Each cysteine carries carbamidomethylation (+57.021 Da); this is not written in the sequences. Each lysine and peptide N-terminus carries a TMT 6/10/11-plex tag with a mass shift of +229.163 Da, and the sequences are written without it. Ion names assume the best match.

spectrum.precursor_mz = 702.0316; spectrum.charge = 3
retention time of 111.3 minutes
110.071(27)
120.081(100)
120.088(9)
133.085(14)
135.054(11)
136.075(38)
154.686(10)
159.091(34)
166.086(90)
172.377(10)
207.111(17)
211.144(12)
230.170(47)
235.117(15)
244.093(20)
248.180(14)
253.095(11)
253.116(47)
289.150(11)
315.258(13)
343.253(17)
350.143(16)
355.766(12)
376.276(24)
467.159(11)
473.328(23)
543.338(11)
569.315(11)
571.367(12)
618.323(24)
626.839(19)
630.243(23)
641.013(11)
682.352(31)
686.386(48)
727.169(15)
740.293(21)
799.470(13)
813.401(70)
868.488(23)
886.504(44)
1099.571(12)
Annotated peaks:
- y1 +F, 166.086
- y2 +S, 253.116
- b1 +I, 343.253
- b3 +LD, 571.367
- b4 +D, 686.386
- b5 +L, 799.470
- b6 +S, 886.504
- b9^2 +PHD, 618.323
- b10^2 +Q, 682.352
- b12^2 +FD, 813.401
- b6-H2O, 868.488
- a1, 315.258
- internal-PH, 235.117
- internal-DQ, 244.093
- internal-PHD, 350.143
- internal-PHDQFD, 740.293
- imm(H), 110.071
- imm(F), 120.081
- tag ion, 230.170
Putative peptide: ILDDLSPHDQFDLISF
Est. probability: 0.99
Modifications: only the fixed ones; Chemical formula: C94[13C]4H147N20[15N]O30; Monoisotopic mass: 2103.0727 Da; Error: +0.1 ppm; Bond coverage: 10 of 15; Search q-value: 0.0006; Taxon: Bos taurus; Precursor neutral mass: 2103.073 Da; Residues the ladder does not order: L2-D3, P7-D9, F11-D12

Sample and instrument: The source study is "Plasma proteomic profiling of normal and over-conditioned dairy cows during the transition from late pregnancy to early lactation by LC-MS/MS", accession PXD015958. Sample species: Bos taurus. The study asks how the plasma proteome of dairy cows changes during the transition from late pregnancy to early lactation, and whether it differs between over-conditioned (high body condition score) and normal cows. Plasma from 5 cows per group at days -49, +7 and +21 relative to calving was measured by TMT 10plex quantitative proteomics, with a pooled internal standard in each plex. Sample details: strain: Holstein; material: blood plasma. The protein sample was treated with trypsin for digestion. Instrument = Q Exactive Plus.